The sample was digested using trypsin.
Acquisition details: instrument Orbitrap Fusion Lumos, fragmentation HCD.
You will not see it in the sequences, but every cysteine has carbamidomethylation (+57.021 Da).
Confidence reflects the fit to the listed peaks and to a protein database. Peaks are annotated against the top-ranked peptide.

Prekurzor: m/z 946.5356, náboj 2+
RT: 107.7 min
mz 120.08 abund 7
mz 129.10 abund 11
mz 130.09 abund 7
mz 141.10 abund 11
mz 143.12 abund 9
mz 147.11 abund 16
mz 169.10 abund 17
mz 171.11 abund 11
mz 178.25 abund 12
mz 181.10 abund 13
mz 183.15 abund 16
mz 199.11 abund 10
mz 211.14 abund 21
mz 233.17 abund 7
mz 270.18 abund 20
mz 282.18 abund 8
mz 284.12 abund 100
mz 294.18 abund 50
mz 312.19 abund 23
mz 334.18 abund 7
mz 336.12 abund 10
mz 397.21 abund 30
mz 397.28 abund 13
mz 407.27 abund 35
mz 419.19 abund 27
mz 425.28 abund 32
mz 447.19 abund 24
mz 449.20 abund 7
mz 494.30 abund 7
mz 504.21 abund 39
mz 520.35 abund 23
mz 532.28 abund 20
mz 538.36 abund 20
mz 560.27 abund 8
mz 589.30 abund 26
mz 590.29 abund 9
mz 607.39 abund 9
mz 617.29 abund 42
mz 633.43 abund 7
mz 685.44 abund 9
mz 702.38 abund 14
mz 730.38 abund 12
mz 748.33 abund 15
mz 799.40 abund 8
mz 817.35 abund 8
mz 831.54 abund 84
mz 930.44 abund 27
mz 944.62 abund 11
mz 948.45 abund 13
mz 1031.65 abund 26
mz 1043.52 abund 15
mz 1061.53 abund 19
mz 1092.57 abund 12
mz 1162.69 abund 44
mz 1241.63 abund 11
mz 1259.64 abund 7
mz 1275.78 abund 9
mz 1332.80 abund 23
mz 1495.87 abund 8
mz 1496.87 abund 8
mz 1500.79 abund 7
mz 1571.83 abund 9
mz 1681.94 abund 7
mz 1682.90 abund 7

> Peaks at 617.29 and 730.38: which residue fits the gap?
The residue matching the gap of 113.09 is leucine or isoleucine (L/I), residue mass 113.08.

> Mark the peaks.
y(1) +K 147.11, y(2) +F 294.18, y(3) +L 407.27, y(4) +I 520.35, y(5) +L 633.43, y(7) +PT 831.54, y(8) +I 944.62, y(9) +S 1031.65, y(10) +M 1162.69, y(11) +I 1275.78, y(12) +G 1332.80, y(13) +Y 1495.87, y(15) +AD 1681.94, b(2) +IP 211.14, b(3) +A 282.18, b(4) +D 397.21, b(5) +Y 560.27, b(6) +G 617.29, b(7) +I 730.38, b(9) +MS 948.45, b(10) +I 1061.53, b(12) +PT 1259.64, y(1)-H2O 129.10, y(1)-NH3 130.09, b(9)-H2O 930.44, b(10)-H2O 1043.52, b(12)-H2O 1241.63, a(2) 183.15, a(5) 532.28, a(6) 589.30, a(7) 702.38, int PA-CO 141.10, int GI-CO 143.12, int PA 169.10, int GI 171.11, int PT-H2O 181.10, int PT 199.11, int PAD 284.12, int IPT 312.19, int YGI 334.18, int DYG 336.12, int IPTL 425.28, int PADY 447.19, int DYGI 449.20, int PADYG 504.21, int PTLIL 538.36, imm(F) 120.08, y(13) 13C 1496.87

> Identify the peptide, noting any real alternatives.
IPADYGIMSIPTLILFK (high, 98%)

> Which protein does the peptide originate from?
Thioredoxin (Moth_1673, Q2RHW4), residues 68 to 84 (other genes whose proteins hold it: 1).

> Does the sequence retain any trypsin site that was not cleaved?
No missed cleavages.

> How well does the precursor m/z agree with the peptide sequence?
Against the calculated m/z of 946.5337, the error is +2.0 ppm.